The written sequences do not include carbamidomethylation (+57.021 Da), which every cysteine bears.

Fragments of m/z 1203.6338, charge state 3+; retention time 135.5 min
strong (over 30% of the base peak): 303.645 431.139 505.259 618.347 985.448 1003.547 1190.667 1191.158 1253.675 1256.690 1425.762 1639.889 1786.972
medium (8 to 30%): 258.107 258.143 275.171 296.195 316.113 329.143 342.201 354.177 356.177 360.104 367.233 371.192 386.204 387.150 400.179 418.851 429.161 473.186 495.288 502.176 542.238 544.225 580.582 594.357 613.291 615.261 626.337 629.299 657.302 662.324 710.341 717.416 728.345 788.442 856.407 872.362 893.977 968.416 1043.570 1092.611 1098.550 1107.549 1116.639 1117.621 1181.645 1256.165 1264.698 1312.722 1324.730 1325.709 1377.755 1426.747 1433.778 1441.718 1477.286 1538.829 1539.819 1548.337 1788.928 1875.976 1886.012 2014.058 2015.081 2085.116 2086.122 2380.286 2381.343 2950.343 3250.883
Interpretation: ILDDEAAQELMPVVAGAVFTLTAHLSQAVLTEQK (confident)
Formula: C160H262N40O52S
Protein: Nuclear pore complex protein Nup205 (NUP205, Q92621)
Protein's organism: Homo sapiens
Order taken from the database: I1-D3, D4-A6, P12-V13, G16-A17, S26-Q27, T31-E32, Q33-K34
Annotation:
275.171: y(2)
505.259: y(4)
618.347: y(5)
717.416: y(6)
788.442: y(7)
1003.547: y(9)
1116.639: y(10)
1253.675: y(11)
1324.730: y(12)
1425.762: y(13)
1538.829: y(14)
1639.889: y(15)
1786.972: y(16)
893.977: y(16)^2
1886.012: y(17)
2014.058: y(19)
2085.116: y(20)
1092.611: y(21)^2
2380.286: y(23)
1190.667: y(23)^2
1256.165: y(24)^2
1312.722: y(25)^2
342.201: b(3)
657.302: b(6)
728.345: b(7)
856.407: b(8)
985.448: b(9)
1098.550: b(10)
258.143: y(2)-17
386.204: y(3)-18
1181.645: y(23)-18^2
710.341: b(7)-18
968.416: b(9)-17
258.107: int. QE
296.195: int. PVV
316.113: int. DEA
329.143: int. AQE
360.104: int. DDE
367.233: int. PVVA
371.192: int. QEL
387.150: int. DEAA
400.179: int. EAAQ
431.139: int. DDEA
473.186: int. LDDE
495.288: int. PVVAGA
2086.122: y(20) M+1

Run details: Organisms in this study: Caenorhabditis elegans and Homo sapiens. Protease: trypsin. Note that the data were acquired on Q Exactive HF with HCD fragmentation.